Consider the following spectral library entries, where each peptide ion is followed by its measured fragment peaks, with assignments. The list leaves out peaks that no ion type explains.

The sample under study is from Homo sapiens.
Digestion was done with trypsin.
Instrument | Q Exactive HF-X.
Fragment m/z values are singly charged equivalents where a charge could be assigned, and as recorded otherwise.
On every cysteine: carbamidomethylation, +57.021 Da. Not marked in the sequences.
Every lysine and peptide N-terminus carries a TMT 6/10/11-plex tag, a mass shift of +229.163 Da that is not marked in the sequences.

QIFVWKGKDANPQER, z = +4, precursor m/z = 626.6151
mz:112.087 int:313 imm R-17
mz:120.081 int:953 imm F
mz:158.093 int:384 y1-17
mz:159.092 int:461 imm W
mz:175.120 int:2776 y1
mz:230.171 int:4009 tag ion
mz:330.235 int:617 a1
mz:358.230 int:1970 b1
mz:443.319 int:270 a2
mz:471.315 int:1262 b2
mz:512.249 int:456 y4-17
mz:529.275 int:1003 y4
mz:618.384 int:1259 b3
mz:714.355 int:1892 y6
mz:717.453 int:799 b4
mz:1243.665 int:709 y9
mz:1260.794 int:359 b6
mz:1600.921 int:263 y10
mz:1787.004 int:966 y11
mz:1790.100 int:2112 b9
mz:1861.138 int:374 b10
mz:1886.074 int:313 y12
mz:1947.187 int:551 a11
mz:1975.181 int:2588 b11
mz:2033.143 int:422 y13
mz:2146.226 int:800 y14
mz:2200.290 int:425 b13
mz:2503.454 int:10000 p
ID confidence: 99%

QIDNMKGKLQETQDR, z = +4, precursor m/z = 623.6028
mz:101.071 int:474 imm Q
mz:102.055 int:953 imm E
mz:112.087 int:724 imm R-17
mz:158.093 int:935 y1-17
mz:175.120 int:6592 y1
mz:230.171 int:8648 tag ion
mz:330.235 int:552 a1
mz:358.230 int:1520 b1
mz:471.315 int:380 b2
mz:519.254 int:677 y4
mz:586.342 int:1886 b3
mz:700.383 int:384 b4
mz:1303.725 int:440 y9
mz:1602.966 int:384 b8
mz:1688.056 int:339 a9
mz:1716.054 int:429 b9
mz:1906.064 int:1865 y12
mz:1945.151 int:370 a11
mz:1973.148 int:793 b11
mz:2134.173 int:520 y14
mz:2300.243 int:417 b14-17
mz:2317.279 int:1651 b14
mz:2491.397 int:10000 p
ID confidence: 99%